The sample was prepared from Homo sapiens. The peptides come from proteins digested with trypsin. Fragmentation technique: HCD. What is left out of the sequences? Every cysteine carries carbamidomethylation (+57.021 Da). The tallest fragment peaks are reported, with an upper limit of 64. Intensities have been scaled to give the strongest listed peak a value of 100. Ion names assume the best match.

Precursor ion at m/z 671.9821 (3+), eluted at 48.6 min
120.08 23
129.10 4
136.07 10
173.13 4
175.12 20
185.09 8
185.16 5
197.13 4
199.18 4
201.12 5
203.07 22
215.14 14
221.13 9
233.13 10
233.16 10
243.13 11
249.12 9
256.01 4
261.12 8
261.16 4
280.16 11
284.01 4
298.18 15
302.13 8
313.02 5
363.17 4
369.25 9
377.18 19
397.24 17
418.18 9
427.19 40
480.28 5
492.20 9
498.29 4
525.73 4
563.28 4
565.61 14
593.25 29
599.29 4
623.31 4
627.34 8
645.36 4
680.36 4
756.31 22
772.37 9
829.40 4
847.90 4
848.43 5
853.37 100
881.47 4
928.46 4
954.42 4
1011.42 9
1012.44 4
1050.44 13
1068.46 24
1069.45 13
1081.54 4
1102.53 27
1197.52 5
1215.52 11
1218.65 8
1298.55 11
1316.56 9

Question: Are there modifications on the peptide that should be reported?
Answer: No, none to report.

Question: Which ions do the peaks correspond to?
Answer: 853.37 y7, 427.19 y7++, 593.25 y5, 1068.46 y10, 120.08 Imm-F, 203.07 b2, 756.31 y6, 175.12 y1, 377.18 y3, 397.24 int(VPSL), 298.18 int(PSL), 1050.44 y10-H2O, 1215.52 y11, 280.16 int(PSL-H2O), 1298.55 y12-H2O, 233.13 int(PY-CO), 136.07 Imm-Y, 1011.42 y9, 418.18 y7-H2O++, 492.20 y4, 1316.56 y12, 221.13 int(TF-CO), 249.12 int(TF), 185.09 int(PS), 302.13 b3, 261.12 int(PY), 1197.52 y11-H2O, 201.12 int(SL), 498.29 int(PSLVT), 363.17 int(TFGG), 954.42 y8, 680.36 b7-H2O, 197.13 int(VP), 645.36 int(PSLVTF), 525.73 y10-H2O++, 847.90 y16-H2O++, 928.46 b9-H2O, 173.13 int(SL-CO)

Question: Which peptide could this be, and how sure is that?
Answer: {"SDVPSLVTFGGTPYTDSDR": "99%"}

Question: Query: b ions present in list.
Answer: b2 and b3.